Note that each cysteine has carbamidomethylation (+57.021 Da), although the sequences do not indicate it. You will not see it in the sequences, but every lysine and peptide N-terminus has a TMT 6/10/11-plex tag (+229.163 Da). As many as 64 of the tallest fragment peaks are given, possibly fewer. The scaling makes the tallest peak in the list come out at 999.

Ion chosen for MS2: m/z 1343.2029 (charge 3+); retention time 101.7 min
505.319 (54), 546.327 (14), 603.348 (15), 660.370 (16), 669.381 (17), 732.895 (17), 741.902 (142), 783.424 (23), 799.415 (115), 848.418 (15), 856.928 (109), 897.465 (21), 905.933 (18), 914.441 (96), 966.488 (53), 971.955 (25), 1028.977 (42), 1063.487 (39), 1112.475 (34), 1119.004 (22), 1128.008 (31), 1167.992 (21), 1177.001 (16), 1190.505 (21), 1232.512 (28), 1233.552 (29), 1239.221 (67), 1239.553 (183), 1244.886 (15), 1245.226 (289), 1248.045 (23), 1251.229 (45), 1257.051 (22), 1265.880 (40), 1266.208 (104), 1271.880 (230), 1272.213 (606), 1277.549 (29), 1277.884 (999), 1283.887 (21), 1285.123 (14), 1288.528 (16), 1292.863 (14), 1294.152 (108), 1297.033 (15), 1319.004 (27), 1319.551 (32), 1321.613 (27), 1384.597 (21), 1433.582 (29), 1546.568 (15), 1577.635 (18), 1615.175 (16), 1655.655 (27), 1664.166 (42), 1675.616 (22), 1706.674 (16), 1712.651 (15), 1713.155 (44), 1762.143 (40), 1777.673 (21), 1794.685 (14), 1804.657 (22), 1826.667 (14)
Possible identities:
- LYYNNS(ph)GS(ph)EEEES(ph)NDDDDYNNNKDEK, near certain, 99%
Elemental formula: C149[13C]12H241N37[15N]3O74P3; Precursor error: +0.4 ppm; Bonds covered: 17 of 25; Organism: Plasmodium falciparum; Neutral mass: 4026.587 Da; Residues the ladder does not order: L1-Y3, S6-E10, N22-D24
Ions assigned: {"505.319": "y2", "546.327": "y5²⁺", "603.348": "y6²⁺", "660.370": "y7²⁺", "741.902": "y8²⁺", "799.415": "y9²⁺", "856.928": "y10²⁺", "914.441": "y11²⁺", "971.955": "y12²⁺", "1028.977": "y13²⁺", "1112.475": "y14²⁺", "1177.001": "y15²⁺", "669.381": "b3", "783.424": "b4", "897.465": "b5", "1546.568": "b10", "1675.616": "b11", "1804.657": "b12", "1762.143": "b24²⁺", "1826.667": "b25²⁺", "732.895": "y8-H2O²⁺", "848.418": "y10-NH3²⁺", "905.933": "y11-NH3²⁺", "1063.487": "y14-H3PO4²⁺", "1128.008": "y15-H3PO4²⁺", "1167.992": "y15-H2O²⁺", "1232.512": "y16-H2O²⁺", "1257.051": "y17-H3PO4²⁺", "1297.033": "y17-H2O²⁺", "1433.582": "y20-H3PO4²⁺", "1712.651": "y24-H3PO4²⁺", "966.488": "b6-H3PO4", "1190.505": "b8-H3PO4", "1319.551": "b9-H3PO4", "1577.635": "b11-H3PO4", "1706.674": "b12-H3PO4", "1655.655": "b23-H3PO4²⁺", "1713.155": "b24-H3PO4²⁺", "1777.673": "b25-H3PO4²⁺"}

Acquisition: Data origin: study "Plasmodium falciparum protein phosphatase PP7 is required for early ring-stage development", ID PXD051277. Sample species: Plasmodium falciparum 3D7. Sample conditions: strain: 3D7 DiCre PP7-HA:loxP; material: schizonts (saponin-lysed parasite pellet); medium: RPMI 1640 with Albumax II in human erythrocytes; extract: SMOAC phosphopeptide enrichment, basic reversed-phase fractionation; tmt channels: vehicle (DMSO) vs rapamycin-induced PP7 disruption, 5 each; fraction: fraction 4. Proteolysis was carried out with trypsin. How were the spectra acquired? On Orbitrap Eclipse, using CID.